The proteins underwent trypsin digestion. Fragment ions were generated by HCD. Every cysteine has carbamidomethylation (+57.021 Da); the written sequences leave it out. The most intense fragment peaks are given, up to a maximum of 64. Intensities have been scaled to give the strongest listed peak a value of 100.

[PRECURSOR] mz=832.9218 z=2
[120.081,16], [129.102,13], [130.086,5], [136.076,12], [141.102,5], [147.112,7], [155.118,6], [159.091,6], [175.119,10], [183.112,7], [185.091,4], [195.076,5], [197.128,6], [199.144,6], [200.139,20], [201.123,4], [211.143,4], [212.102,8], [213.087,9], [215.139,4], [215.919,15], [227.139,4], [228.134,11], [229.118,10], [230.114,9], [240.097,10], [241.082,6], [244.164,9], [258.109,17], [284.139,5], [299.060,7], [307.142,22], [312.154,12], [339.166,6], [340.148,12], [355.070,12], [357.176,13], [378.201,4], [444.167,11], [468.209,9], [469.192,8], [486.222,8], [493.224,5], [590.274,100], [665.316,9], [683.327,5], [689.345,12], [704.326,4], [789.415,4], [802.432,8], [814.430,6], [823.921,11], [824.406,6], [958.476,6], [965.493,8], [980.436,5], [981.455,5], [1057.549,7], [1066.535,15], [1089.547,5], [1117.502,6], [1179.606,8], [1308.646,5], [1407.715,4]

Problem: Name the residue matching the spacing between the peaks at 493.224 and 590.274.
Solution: Spacing 97.050 -> proline (P), residue mass 97.053.

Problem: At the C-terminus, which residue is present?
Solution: Lysine (K)

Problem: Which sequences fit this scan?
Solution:
  QEVEITYLVPWCK [confident, 99%]

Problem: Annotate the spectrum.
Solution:
129.102 y1-H2O
130.086 y1-NH3
136.076 Imm-Y
147.112 y1
159.091 Imm-W
197.128 VP internal
201.123 EV-CO internal
215.139 IT internal
229.118 EV internal
230.114 a2
240.097 b2-H2O
241.082 b2-NH3
258.109 b2
284.139 PW internal
307.142 y2
339.166 b3-H2O
340.148 b3-NH3
357.176 b3
378.201 ITY internal
444.167 PWC internal
468.209 b4-H2O
469.192 b4-NH3
486.222 b4
493.224 y3
590.274 y4
683.327 b6-NH3
689.345 y5
802.432 y6
823.921 precursor-H2O 2+
824.406 precursor-NH3 2+
958.476 b8-H2O
965.493 y7
1057.549 b9-H2O
1066.535 y8
1179.606 y9
1308.646 y10
1407.715 y11

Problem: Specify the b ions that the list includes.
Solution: b2, b3 and b4.